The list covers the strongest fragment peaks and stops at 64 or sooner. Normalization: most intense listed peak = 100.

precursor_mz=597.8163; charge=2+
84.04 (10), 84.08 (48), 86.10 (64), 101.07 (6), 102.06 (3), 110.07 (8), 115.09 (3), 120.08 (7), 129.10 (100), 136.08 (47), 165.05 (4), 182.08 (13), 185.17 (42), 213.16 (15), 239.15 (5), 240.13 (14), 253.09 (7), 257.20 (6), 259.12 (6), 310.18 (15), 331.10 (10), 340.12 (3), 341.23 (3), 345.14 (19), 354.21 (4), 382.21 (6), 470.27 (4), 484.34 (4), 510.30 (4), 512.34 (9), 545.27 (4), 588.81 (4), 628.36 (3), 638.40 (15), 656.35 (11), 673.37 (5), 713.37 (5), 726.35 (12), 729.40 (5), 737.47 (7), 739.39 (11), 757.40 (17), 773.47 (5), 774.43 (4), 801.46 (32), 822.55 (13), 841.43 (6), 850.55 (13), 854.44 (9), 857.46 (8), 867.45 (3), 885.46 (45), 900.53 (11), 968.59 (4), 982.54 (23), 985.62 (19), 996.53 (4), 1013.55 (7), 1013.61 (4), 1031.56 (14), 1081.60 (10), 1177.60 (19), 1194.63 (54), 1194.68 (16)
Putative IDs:
1. IAREWTQKY: likely
2. LAREWTQKY: long shot
These differ only by I and L, which have the same mass.
Assigned peaks (best match): 84.04 -> imm. E-H2O, 84.08 -> imm. K-NH3, 86.10 -> imm. L/I, 101.07 -> imm. Q, 102.06 -> imm. E, 136.08 -> imm. Y, 182.08 -> y1, 310.18 -> y2, 341.23 -> b3, 470.27 -> b4, 588.81 -> p-H2O++, 628.36 -> a5, 656.35 -> b5, 729.40 -> a6, 739.39 -> b6-H2O, 757.40 -> b6, 857.46 -> a7, 867.45 -> b7-H2O, 885.46 -> b7, 996.53 -> b8-NH3, 1013.55 -> b8, 1194.63 -> p

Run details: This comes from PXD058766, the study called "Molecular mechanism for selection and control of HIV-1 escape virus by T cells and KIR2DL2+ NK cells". The study covers Homo sapiens and Human immunodeficiency virus 1. Conditions of this sample: strain: CD4.221-C*12:02; material: B lymphoblastoid cells; treatment: HIV-1 NL4-3 PolV472A infection; genotype: virus Pol V472A mutant; time: 3 days post infection; extract: HLA class I peptides (W6/32 immunoprecipitation); fraction: even fraction pool. Was there a digestion step? No, the peptides were measured without protease treatment. What were the spectra measured on? Q Exactive HF.